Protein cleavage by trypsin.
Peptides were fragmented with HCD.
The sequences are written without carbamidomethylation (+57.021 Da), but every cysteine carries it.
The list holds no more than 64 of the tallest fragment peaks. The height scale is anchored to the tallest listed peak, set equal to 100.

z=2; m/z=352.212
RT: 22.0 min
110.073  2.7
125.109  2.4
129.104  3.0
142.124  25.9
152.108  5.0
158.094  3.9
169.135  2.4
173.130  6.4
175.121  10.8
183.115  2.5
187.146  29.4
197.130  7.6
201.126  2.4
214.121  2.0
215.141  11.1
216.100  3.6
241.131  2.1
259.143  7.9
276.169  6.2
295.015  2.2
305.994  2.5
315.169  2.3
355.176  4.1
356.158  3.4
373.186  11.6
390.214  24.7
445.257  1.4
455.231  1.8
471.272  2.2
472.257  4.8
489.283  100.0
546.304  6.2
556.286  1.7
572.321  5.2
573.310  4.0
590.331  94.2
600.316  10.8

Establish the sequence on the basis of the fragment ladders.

The precursor at m/z 352.212, charge 2+, has a neutral mass of 702.409 Da.

y series from the C-terminal end, starting value H2O + H+ (19.018):
y1 175.121: +156.103 = R
y2 276.169: +101.048 = T
y3 390.214: +114.045 = N
y4 489.283: +99.069 = V
y5 590.331: +101.048 = T
From the last y ion to the whole peptide (MH+): 113.09 = L/I

Answer: the peptide is ITVNTR, with calculated mass 702.402 Da. The masses do not tell L from I, so that choice is not read from the ladders.

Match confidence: firm
Fragment matches: [(158.094, "y1-NH3"), (173.130, "internal TV-CO"), (175.121, "y1"), (183.115, "internal TV-H2O"), (187.146, "a2"), (197.130, "b2-H2O"), (201.126, "internal TV"), (214.121, "internal VN"), (215.141, "b2"), (216.100, "internal NT"), (259.143, "y2-NH3"), (276.169, "y2"), (315.169, "internal TVN"), (373.186, "y3-NH3"), (390.214, "y3"), (471.272, "y4-H2O"), (472.257, "y4-NH3"), (489.283, "y4"), (572.321, "y5-H2O"), (573.310, "y5-NH3"), (590.331, "y5")]